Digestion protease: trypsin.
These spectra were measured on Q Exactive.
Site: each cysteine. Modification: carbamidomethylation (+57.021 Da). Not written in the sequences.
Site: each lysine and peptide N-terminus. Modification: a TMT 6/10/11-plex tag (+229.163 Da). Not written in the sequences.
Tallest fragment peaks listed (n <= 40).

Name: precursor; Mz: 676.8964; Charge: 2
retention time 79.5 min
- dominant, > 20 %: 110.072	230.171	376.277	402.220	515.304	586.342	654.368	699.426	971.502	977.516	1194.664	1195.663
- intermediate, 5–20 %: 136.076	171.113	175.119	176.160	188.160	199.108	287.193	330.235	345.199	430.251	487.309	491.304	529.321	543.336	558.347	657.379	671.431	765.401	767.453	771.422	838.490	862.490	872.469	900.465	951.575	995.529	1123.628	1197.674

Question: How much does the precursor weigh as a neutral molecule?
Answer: In daltons, 1351.778, from (m/z − 1.00728) × 2.

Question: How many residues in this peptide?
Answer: The peptide has 8 residues.

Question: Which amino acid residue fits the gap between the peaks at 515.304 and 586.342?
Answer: Observed difference: 71.038. Matching residue: alanine (A). Residue mass: 71.037.

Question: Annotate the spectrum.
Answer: y1 = 376.277, y2 = 491.304, y3 = 654.368, y4 = 767.453, y5 = 838.490, y6 = 951.575, b1 = 287.193, b2 = 402.220, b3 = 515.304, b4 = 586.342, b5 = 699.426, b6 = 862.490, b7 = 977.516, a3 = 487.309, a4 = 558.347, a5 = 671.431, immonium Y = 136.076, intact tag = 230.171

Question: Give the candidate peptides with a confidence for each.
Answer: {"GDIAIYDK": 0.99}